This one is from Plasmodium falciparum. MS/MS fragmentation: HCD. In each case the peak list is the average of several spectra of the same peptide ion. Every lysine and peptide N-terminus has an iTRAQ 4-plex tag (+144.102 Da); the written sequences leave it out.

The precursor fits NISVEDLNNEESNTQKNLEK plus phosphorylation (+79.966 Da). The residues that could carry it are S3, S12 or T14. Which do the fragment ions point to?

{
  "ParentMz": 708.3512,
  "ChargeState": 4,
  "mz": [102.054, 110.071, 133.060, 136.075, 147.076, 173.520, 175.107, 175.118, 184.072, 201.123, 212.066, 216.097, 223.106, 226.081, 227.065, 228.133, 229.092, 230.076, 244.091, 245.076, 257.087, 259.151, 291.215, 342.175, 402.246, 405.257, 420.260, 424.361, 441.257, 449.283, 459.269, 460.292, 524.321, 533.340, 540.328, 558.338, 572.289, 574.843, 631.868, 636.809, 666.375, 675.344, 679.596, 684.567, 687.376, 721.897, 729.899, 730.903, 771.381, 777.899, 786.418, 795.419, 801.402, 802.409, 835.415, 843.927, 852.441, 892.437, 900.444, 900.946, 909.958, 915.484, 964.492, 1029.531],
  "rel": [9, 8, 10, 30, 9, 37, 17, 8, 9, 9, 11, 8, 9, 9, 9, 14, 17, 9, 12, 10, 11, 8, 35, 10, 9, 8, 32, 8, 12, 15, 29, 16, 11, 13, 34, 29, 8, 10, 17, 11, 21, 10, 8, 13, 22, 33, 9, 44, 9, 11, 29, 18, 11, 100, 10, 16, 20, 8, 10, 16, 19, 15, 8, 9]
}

S12, not T14, is consistent with y7(2+) at 574.843 and y8(2+) at 631.868. Ion evidence (b3 at 459.269, b4 at 558.338 and b6 at 802.409) fits S12, not S3. NISVEDLNNEES[Phospho]NTQKNLEK, with S12 as the site.

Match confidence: 95%
Annotation: 102.054 imm(E) | 201.123 int(IS) | 216.097 int(NT) | 226.081 int(NE-H2O) | 227.065 int(ED-H2O) | 228.133 int(LN) | 229.092 int(NN) | 244.091 int(NE) | 245.076 int(ED) | 259.151 b1 | 291.215 y1 | 342.175 int(LNN) | 402.246 y2-H2O | 420.260 y2 | 441.257 b3-H2O | 459.269 b3 | 460.292 y5(2+) | 524.321 y6(2+) | 533.340 y3 | 540.328 b4-H2O | 558.338 b4 | 574.843 y7(2+) | 631.868 y8(2+) | 666.375 y9-H3PO4(2+) | 687.376 b5 | 730.903 y10-H3PO4(2+) | 771.381 y10-NH3(2+) | 795.419 y11-H3PO4(2+) | 802.409 b6 | 835.415 y11-H2O(2+) | 852.441 y12-H3PO4(2+) | 892.437 y12-H2O(2+) | 915.484 b7 | 1029.531 b8